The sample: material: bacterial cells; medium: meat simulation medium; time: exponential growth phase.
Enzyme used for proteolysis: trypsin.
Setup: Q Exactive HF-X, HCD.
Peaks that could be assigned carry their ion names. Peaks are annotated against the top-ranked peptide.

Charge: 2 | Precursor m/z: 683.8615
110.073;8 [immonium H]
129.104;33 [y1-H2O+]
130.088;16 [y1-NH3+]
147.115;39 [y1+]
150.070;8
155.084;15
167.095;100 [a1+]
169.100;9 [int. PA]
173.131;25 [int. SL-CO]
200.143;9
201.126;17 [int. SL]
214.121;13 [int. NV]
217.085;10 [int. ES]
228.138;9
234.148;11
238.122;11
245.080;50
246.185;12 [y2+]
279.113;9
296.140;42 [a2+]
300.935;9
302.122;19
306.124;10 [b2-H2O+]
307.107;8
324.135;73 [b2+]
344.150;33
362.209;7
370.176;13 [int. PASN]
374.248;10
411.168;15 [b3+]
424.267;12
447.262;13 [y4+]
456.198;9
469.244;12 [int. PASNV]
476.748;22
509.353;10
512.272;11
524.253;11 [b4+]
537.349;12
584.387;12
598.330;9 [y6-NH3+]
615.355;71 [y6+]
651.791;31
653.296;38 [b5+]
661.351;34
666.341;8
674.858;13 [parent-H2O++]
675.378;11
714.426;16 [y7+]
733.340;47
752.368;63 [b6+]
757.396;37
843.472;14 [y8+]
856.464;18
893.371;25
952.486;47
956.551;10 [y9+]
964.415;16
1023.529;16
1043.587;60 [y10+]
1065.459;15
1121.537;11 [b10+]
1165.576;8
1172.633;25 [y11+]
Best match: H(cam)ESLEVPASNVK (about even, 45%) or (cam)-HESLEVPASNVK (about even, 40%)
The peaks do not settle the modification site.
Organism: Brochothrix thermosphacta